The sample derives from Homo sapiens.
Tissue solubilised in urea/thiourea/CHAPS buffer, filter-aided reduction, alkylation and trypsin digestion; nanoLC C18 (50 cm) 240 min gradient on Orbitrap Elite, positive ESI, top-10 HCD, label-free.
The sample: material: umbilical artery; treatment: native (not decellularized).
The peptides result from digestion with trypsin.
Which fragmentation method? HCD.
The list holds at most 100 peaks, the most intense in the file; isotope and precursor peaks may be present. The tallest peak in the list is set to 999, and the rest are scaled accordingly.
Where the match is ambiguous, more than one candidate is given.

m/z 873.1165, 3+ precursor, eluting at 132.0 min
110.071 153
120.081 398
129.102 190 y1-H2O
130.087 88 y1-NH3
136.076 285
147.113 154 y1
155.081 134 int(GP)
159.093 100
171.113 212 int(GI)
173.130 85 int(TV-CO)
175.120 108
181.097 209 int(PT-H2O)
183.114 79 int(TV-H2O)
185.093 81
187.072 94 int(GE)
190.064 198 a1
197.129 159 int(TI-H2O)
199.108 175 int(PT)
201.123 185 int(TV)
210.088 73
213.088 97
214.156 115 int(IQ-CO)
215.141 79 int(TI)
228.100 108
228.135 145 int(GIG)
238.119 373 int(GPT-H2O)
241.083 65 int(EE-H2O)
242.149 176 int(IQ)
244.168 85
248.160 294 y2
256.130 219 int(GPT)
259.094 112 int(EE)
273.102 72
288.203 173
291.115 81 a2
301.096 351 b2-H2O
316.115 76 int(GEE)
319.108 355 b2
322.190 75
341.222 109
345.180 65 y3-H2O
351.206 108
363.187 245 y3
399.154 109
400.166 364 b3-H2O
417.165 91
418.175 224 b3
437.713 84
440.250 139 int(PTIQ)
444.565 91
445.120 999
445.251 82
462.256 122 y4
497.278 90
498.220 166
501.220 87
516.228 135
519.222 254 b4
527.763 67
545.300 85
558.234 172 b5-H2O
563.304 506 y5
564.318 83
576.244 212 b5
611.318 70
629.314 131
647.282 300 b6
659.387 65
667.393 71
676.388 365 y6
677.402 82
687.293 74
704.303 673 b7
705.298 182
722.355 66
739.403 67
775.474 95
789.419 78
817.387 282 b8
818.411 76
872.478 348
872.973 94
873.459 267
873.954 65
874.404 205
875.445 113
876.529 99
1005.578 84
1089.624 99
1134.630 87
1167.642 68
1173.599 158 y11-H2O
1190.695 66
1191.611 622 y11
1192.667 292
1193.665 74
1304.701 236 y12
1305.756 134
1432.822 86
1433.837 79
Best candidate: [+57.0215]-C[+57.0215]TVTGAGIGPTIQIGEETVITVDTK
Est. probability: 0.75
Observed mass: 2616.328 Da